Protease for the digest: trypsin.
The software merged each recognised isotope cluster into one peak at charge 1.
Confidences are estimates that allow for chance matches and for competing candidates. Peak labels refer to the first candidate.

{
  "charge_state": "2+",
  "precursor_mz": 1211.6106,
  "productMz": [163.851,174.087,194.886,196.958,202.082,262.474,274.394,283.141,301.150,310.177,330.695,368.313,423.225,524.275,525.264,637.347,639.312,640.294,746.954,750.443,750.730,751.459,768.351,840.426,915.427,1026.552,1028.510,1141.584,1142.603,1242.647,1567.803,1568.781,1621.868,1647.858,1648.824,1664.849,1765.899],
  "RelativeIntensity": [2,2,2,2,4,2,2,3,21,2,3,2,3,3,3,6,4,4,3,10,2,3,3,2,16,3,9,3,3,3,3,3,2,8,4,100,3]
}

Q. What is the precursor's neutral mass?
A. 2421.207 Da, found by subtracting 1.00728 from the m/z and multiplying the difference by 2.

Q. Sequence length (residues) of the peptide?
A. 22 residues long.

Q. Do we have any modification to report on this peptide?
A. No, none.

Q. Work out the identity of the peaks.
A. 310.177 -> y2; 525.264 -> y4; 639.312 -> y5; 768.351 -> y6; 915.427 -> y7; 1028.510 -> y8; 1141.584 -> y9; 1242.647 -> y10; 1567.803 -> y13; 1664.849 -> y14; 1765.899 -> y15; 202.082 -> b2; 301.150 -> b3; 283.141 -> b3-H2O; 640.294 -> b7-NH3; 174.087 -> a2; 423.225 -> int(PPVE)

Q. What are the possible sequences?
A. NSVLDGATPPVETIIFENTNYK
Probability correct: 0.99
Lower-ranked matches: none in contention

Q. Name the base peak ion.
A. Peak m/z 1664.849 -> y14: the last 14 residues (PPVETIIFENTNYK), charge 1+.

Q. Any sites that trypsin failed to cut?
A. The peptide contains none.